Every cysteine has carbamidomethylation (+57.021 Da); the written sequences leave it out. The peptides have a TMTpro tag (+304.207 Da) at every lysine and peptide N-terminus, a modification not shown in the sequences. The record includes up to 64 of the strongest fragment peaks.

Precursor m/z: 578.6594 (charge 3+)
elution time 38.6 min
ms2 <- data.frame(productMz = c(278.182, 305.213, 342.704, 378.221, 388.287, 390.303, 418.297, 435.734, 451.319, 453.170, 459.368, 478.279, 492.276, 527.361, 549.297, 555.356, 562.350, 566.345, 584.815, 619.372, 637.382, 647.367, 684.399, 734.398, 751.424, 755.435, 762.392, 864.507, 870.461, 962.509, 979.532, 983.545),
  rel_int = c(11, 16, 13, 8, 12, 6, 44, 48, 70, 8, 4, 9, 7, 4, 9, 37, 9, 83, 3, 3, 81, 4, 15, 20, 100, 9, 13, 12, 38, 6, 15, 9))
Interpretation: IHEADINADK
Probability: 99%
Modifications: only the fixed ones | Theoretical neutral mass: 1732.9605 Da | Intensity explained: 93% | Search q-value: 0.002 | Protein match: Serine incorporator 3 (SERINC3, Q13530) | Residues: 78-87 | Organism: Homo sapiens
Fragment annotation:
y1 451.32
y2 566.35
y3 637.38
y4 751.42
y5 864.51
y6 979.53
b1 418.30
b2 555.36
b2^2 278.18
b3 684.40
b3^2 342.70
b4 755.44
b4^2 378.22
b5 870.46
b5^2 435.73
b6 983.55
b6^2 492.28
b7^2 549.30
b8^2 584.82
y3-18 619.37
y4-17 734.40
y6-17 962.51
a1 390.30
a2 527.36
internal HEAD 453.17
cleaved tag 305.21

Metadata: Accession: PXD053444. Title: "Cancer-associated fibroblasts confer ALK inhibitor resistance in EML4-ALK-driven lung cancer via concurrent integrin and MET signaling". The material is from Homo sapiens. Sample conditions: run type: fraction series; extract: whole proteome (no phospho-enrichment); tmt channels: vehicle (DMSO) or ALK inhibitor (AL1), monoculture or coculture with fibroblasts, 4 replicates each; fraction: 10. Protease: trypsin. These spectra were measured on Q Exactive.